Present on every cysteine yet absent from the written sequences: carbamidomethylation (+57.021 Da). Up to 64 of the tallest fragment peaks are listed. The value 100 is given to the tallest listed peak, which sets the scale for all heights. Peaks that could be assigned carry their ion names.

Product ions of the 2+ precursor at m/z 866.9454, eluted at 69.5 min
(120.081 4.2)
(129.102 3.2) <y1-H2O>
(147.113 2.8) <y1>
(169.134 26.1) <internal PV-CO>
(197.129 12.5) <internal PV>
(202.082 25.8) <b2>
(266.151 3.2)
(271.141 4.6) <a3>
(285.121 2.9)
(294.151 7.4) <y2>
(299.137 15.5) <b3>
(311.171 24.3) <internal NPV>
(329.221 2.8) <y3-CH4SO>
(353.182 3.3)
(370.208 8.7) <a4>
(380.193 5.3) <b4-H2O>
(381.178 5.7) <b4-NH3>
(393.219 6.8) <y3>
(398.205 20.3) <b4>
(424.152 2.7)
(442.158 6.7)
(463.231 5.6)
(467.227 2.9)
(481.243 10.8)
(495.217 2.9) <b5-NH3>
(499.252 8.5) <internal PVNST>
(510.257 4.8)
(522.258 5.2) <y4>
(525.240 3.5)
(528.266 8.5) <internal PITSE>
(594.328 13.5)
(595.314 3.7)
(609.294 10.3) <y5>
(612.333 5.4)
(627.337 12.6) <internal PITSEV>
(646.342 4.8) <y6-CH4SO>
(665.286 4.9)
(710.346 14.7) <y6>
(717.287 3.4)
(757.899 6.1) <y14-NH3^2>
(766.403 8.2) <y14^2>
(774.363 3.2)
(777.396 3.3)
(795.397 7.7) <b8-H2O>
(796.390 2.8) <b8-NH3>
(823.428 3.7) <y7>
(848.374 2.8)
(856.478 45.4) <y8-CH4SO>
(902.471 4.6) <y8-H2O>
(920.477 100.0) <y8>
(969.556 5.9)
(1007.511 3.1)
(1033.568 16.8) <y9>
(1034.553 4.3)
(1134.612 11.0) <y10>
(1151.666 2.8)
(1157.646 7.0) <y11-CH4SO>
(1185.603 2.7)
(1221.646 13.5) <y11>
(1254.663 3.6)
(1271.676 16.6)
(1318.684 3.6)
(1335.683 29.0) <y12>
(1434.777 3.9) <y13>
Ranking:
  SNPVNSTIPITSEVM[Oxidation]K | firm
Monoisotopic mass: 1731.8713 Da | Explained intensity: 79% | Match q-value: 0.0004 | Protein match: Malate dehydrogenase (mdh2, Q7T334) | Protein's organism: Danio rerio | Measured neutral mass: 1731.876 Da | Specificity: one end was not made by the enzyme

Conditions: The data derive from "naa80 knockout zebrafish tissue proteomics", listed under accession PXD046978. This sample is of Danio rerio origin. Conditions of this sample: material: gut; genotype: wild type. Peptides were produced with trypsin as the protease. Mass spectrometer Orbitrap Exploris 480, fragmentation HCD.